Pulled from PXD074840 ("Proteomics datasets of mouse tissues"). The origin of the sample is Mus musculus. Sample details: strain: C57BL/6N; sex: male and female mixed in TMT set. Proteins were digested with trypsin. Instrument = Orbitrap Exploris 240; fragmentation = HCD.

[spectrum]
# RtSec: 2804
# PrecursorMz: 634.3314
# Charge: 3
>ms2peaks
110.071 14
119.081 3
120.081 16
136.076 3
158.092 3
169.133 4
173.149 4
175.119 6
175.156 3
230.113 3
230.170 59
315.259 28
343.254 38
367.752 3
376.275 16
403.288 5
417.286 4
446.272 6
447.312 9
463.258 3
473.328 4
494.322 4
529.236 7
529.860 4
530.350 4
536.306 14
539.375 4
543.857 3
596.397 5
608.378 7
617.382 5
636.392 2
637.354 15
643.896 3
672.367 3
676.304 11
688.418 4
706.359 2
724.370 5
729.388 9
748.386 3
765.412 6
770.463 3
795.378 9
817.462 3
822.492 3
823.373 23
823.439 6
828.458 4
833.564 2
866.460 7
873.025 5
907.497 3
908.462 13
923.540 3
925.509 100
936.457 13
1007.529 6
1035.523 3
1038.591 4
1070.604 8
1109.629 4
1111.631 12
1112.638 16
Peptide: RENEFFIVTQTC(cam)K(tmt) [0.99]
Mods: carbamidomethylation on C12 and a TMT 6/10/11-plex tag on K13
Calculated monoisotopic mass: 1899.9716 Da
Mass error: +0.4 ppm
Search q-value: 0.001
Neutral mass: 1899.972 Da
Fragment assignments:
- imm(F), 120.081
- cleaved tag, 230.170
- y1, 376.275
- b4, 529.236
- y2, 536.306
- y3, 637.354
- b5, 676.304
- y4-NH3, 748.386
- y4, 765.412
- a6, 795.378
- b6, 823.373
- y5, 866.460
- a7, 908.462
- b7, 936.457
- a8, 1007.529
- b8, 1035.523